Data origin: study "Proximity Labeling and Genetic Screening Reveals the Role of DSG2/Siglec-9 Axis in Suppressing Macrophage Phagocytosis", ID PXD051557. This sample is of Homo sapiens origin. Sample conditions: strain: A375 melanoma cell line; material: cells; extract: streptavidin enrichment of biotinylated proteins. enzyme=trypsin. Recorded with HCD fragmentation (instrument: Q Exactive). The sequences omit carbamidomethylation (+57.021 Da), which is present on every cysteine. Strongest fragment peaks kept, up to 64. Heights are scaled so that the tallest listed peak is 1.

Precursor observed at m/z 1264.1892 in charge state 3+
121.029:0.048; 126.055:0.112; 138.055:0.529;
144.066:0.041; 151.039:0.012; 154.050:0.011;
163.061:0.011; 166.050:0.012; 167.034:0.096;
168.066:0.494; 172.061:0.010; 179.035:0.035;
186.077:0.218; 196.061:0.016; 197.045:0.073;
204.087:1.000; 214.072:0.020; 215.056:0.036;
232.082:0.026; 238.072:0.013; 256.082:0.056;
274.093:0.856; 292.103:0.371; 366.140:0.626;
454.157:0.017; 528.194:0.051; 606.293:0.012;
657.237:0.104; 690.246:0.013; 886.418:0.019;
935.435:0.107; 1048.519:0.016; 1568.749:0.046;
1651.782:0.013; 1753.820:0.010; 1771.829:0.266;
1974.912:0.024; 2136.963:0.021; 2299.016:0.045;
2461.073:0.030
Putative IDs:
- AFNSTLPTMAQMEK plus an N-glycan near 2222 Da; its composition is open - 0.90
Ion assignments: {"606.293": "y5", "935.435": "y8", "1048.519": "y9", "138.055": "ox HexNAc fragment", "144.066": "ox HexNAc fragment", "168.066": "ox HexNAc-2H2O", "186.077": "ox HexNAc-H2O", "204.087": "ox HexNAc", "274.093": "ox NeuAc-H2O", "292.103": "ox NeuAc", "366.140": "ox HexHexNAc", "528.194": "ox Hex2HexNAc", "657.237": "ox HexHexNAcNeuAc", "886.418": "Y1++", "1568.749": "Y0", "1771.829": "Y1", "1974.912": "Y2", "2136.963": "Y3", "2299.016": "Y4", "2461.073": "Y5"}